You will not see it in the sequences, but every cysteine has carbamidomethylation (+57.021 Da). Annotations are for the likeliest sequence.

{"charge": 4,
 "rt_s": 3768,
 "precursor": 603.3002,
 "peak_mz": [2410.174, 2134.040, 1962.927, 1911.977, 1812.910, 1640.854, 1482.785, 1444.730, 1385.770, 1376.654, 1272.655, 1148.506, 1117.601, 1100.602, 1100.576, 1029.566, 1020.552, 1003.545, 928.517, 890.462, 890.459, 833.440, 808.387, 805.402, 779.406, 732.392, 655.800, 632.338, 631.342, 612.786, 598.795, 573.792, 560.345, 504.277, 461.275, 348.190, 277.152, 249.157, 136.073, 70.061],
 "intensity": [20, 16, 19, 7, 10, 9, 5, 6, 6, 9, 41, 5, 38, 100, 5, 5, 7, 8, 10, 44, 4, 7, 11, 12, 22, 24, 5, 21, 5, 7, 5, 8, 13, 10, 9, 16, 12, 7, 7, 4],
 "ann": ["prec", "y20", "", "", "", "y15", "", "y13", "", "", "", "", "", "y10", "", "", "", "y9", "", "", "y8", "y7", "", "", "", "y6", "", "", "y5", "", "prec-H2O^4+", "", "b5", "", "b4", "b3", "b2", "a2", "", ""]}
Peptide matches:
1) YLALVGDPVTNEPIGTTEQNLK and a calcium ion in place of two protons (+37.947 Da), position not fixed by the fragments (fairly confident, 90%)

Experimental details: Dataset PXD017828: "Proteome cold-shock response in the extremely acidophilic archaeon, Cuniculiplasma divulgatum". Source organism: Cuniculiplasma divulgatum. Conditions of this sample: strain: S5 (JCM 30642T); material: cells; medium: modified DSMZ medium 88. The protease here was trypsin.